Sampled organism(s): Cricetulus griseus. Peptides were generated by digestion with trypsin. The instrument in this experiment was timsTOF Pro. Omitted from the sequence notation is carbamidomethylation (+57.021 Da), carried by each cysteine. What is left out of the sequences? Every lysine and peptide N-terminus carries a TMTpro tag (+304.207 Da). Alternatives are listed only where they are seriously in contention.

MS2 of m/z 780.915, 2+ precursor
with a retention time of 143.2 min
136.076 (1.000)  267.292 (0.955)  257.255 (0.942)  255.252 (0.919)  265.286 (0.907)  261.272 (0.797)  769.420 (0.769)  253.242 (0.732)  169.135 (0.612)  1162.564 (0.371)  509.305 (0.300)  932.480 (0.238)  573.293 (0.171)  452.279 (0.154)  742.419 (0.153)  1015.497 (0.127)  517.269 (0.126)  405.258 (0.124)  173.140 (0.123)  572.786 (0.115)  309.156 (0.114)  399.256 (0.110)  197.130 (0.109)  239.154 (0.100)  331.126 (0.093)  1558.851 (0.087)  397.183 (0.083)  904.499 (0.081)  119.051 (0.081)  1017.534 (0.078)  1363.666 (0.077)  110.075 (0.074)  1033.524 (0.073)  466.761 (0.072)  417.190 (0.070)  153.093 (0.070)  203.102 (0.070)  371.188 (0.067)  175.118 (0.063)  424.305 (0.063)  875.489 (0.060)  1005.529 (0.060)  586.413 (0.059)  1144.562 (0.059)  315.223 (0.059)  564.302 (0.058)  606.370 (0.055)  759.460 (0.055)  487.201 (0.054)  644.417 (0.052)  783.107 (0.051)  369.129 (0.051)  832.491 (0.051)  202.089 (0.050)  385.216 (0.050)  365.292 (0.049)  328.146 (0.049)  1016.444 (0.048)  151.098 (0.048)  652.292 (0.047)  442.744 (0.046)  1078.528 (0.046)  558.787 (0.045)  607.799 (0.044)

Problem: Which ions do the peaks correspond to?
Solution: 399.256 is y4; 452.279 is b1 +F; 509.305 is b2 +G; 769.420 is b4 +PY; 932.480 is b5 +Y; 1033.524 is b6 +T; 1162.564 is b7 +E; 1015.497 is b6-H2O; 1144.562 is b7-H2O; 1005.529 is a6; 328.146 is int TEP; 136.076 is Y immonium

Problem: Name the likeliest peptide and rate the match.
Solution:
* FGPYYTEPVIA, very strong

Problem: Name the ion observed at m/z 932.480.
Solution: The signal at m/z 932.480 corresponds to b5, namely the first 5 residues (FGPYY), charge 1+.

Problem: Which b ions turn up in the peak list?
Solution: b1, b2, b4, b5, b6 and b7.

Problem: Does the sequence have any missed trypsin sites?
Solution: The peptide contains none.